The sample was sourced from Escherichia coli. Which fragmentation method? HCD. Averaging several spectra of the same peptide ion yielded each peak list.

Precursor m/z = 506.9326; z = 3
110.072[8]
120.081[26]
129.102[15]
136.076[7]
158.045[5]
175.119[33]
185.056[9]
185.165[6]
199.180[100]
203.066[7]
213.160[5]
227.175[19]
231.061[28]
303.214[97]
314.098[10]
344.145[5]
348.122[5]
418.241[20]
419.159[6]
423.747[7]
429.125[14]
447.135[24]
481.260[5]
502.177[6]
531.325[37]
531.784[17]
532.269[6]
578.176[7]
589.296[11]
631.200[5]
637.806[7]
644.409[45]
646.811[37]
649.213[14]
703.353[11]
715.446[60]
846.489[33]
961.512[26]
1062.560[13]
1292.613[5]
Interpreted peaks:
a2: 199.180
y2: 303.214
y6: 715.446
y5: 644.409
y11^2: 646.811
y4: 531.325
y7: 846.489
y1: 175.119
int(N[Deamidated]D): 231.061
y8: 961.512
int(N[Deamidated]DTD): 447.135
y3: 418.241
b2: 227.175
y9^2: 531.784
y9: 1062.560
y12^2: 703.353
y10^2: 589.296
y7^2: 423.747
int(N[Deamidated]D-CO): 203.066
y11-H2O^2: 637.806
int(TDMA): 419.159
y8^2: 481.260
int(TDM): 348.122
int(LN[Deamidated]D): 344.145
y11: 1292.613
Sequence: LLN[Deamidated]DTDMAIIDKR (prob. 99%)
Modified residues: deamidation on N3
Elemental formula: C64H111N17O23S
Calculated mass: 1517.7759 Da
Bond coverage: 12 of 12
From protein: Ribose-phosphate pyrophosphokinase (prs, P0A717)
Residues: 183-195
Order not shown by the fragments: none